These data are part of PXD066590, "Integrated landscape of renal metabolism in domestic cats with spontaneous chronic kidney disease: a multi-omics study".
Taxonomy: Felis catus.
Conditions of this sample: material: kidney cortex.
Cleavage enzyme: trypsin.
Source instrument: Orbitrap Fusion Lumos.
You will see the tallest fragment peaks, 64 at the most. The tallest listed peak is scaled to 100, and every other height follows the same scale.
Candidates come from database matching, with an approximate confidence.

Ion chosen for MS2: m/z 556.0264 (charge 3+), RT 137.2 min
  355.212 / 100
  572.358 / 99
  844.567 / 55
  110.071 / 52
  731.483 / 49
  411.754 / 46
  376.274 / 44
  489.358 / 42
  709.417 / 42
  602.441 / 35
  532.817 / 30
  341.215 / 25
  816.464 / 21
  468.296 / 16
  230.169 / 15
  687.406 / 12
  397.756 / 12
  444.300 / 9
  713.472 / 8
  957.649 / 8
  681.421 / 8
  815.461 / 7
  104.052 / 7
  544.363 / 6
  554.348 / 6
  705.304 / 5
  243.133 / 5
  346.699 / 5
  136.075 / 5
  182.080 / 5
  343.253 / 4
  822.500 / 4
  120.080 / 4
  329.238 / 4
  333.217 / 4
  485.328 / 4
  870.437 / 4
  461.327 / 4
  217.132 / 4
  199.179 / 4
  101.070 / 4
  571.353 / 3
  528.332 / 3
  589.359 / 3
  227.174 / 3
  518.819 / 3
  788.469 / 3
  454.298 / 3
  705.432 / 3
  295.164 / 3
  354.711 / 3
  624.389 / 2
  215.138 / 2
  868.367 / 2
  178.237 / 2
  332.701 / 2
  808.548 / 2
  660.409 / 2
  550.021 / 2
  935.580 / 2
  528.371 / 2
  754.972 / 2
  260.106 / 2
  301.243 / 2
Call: [TMT6plex]-LTQHLLELLK[TMT6plex]
Match probability: 0.99
Calculated mass: 1665.0595 Da | Mass error: -1.3 ppm | Matched intensity: 81% | Precursor neutral mass: 1665.057 Da | Order not fixed by the main ion series: none
Assignments:
ion	m/z
y1	376.274
y2	489.358
y3	602.441
y4	731.483
y5	844.567
y6	957.649
b1	343.253
b2	444.300
b3	572.358
b4	709.417
b4(2+)	355.212
b5	822.500
b5(2+)	411.754
b6	935.580
b6(2+)	468.296
b7(2+)	532.817
b8(2+)	589.359
y4-H2O	713.472
b3-H2O	554.348
b4-NH3(2+)	346.699
a3	544.363
a4	681.421
p-H2O(3+)	550.021
internal-LL-CO	199.179
internal-LE-CO	215.138
internal-LL	227.174
internal-LE	243.133
imm. Q	101.070
imm. H	110.071
cleaved tag	230.169